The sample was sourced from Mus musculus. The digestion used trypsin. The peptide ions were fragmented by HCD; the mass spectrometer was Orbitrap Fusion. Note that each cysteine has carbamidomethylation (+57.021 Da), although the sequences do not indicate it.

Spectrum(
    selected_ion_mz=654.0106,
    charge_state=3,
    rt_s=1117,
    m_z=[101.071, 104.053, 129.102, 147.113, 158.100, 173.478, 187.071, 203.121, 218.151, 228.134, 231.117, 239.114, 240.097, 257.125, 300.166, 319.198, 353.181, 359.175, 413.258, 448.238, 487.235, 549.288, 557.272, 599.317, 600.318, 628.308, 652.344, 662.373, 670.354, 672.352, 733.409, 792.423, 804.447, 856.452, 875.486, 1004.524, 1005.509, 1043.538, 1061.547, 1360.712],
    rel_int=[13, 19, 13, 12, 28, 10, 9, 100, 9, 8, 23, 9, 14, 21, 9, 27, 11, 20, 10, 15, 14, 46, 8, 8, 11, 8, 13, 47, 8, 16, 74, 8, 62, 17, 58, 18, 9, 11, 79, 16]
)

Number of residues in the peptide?
Its length is 18 residues.

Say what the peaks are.
147.11 [y1 +K] | 218.15 [y2 +A] | 319.20 [y3 +T] | 448.24 [y4 +E] | 549.29 [y5 +T] | 662.37 [y6 +L] | 733.41 [y7 +A] | 804.45 [y8 +A] | 875.49 [y9 +A] | 1004.52 [y10 +E] | 1061.55 [y11 +G] | 652.34 [y12(2+) +K(+114.04)] | 1360.71 [y13 +G] | 231.12 [b2 +MV] | 359.18 [b3 +Q] | 487.24 [b4 +Q] | 600.32 [b5 +L] | 129.10 [y1-18] | 1043.54 [y11-18] | 792.42 [y15-18(2+)] | 856.45 [y16-18(2+)] | 203.12 [a2] | 187.07 [int(GE)] | 228.13 [int(VQ)] | 257.13 [int(QQ)] | 300.17 [int(GK(+114.04))] | 101.07 [imm Q] | 104.05 [imm M]

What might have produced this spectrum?
* MVQQLGK(+114.04)GEAAALTETAK | very strong, 99%